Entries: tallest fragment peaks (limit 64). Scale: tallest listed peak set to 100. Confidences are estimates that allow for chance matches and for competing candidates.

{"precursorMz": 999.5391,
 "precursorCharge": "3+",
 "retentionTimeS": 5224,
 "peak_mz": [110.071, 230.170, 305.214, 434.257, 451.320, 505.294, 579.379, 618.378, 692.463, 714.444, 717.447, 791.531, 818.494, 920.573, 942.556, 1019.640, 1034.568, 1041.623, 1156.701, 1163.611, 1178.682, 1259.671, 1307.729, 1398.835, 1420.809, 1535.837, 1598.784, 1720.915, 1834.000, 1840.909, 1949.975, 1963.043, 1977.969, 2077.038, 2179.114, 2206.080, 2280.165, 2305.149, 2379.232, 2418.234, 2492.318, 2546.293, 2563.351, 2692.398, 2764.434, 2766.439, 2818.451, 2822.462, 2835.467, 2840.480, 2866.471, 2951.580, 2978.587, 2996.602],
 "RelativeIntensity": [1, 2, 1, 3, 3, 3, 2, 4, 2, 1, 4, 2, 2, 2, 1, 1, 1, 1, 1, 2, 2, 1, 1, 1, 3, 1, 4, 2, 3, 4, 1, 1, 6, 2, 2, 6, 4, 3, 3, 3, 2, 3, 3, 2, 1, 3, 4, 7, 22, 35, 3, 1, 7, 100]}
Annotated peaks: immonium H 110.071; tag ion 305.214; b1 434.257; y1 451.320; b2 505.294; y2 579.379; b3 618.378; y3 692.463; b4 717.447; y4 791.531; b5 818.494; y5 920.573; y6 1019.640; b7 1034.568; y7 1156.701; b8 1163.611; y9 1398.835; y10 1535.837; b12 1598.784; y12 1720.915; y13 1834.000; b14 1840.909; a15 1949.975; y14 1963.043; b15 1977.969; b16 2077.038; y16 2179.114; b17 2206.080; y17 2280.165; b18 2305.149; y18 2379.232; b19 2418.234; y19 2492.318; b20 2546.293; y20 2563.351; prec 2996.602
Suggested sequence: [TMTpro]-EAIVTSEELGQDLEHVEVLQK[TMTpro] plus a sodium ion in place of a proton (+21.982 Da), site not determined (prob. 90%)
Precursor neutral mass: 2995.595 Da

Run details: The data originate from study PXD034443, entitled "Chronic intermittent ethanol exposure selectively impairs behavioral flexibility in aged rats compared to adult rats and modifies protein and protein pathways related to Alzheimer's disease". Origin (species): Rattus norvegicus. Sample details: material: hippocampus; time: young adult (8 weeks old at start); tmt mix: ethanol gavage and water gavage rats; fraction: 14. Enzymatic digestion was performed using trypsin. Instrument | Q Exactive HF.